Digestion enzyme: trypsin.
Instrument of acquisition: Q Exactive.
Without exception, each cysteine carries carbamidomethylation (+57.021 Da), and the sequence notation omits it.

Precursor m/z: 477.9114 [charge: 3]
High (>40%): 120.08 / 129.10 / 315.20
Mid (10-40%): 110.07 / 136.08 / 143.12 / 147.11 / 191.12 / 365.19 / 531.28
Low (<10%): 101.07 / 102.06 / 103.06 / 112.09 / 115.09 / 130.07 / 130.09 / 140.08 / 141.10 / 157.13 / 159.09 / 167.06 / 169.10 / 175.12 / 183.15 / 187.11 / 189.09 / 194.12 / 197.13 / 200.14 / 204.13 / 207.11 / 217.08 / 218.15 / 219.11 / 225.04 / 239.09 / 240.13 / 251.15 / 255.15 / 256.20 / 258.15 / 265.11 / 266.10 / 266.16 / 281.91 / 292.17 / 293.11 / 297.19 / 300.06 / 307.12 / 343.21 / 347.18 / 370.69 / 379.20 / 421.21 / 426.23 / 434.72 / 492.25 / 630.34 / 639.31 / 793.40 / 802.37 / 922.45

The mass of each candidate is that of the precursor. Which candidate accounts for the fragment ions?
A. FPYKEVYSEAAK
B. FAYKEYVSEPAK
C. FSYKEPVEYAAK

B (FAYKEYVSEPAK).

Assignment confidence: 0.99
Explained peaks: y1 at 147.11 | y2 at 218.15 | y3 at 315.20 | y5 at 531.28 | y6 at 630.34 | y7 at 793.40 | y8 at 922.45 | b2 at 219.11 | b5 at 639.31 | b6 at 802.37 | y1-H2O at 129.10 | y1-NH3 at 130.09 | y2-H2O at 200.14 | y3-H2O at 297.19 | y4-H2O at 426.23 | a2 at 191.12 | internal PA-CO at 141.10 | internal PA at 169.10 | internal VS at 187.11 | internal SE-CO at 189.09 | internal SE at 217.08 | internal KE-H2O at 240.13 | internal KE at 258.15 | internal YK at 292.17 | internal EY at 293.11 | internal YKE at 421.21 | internal AYKE at 492.25 | Imm-E at 102.06 | Imm-F at 120.08 | Imm-Y at 136.08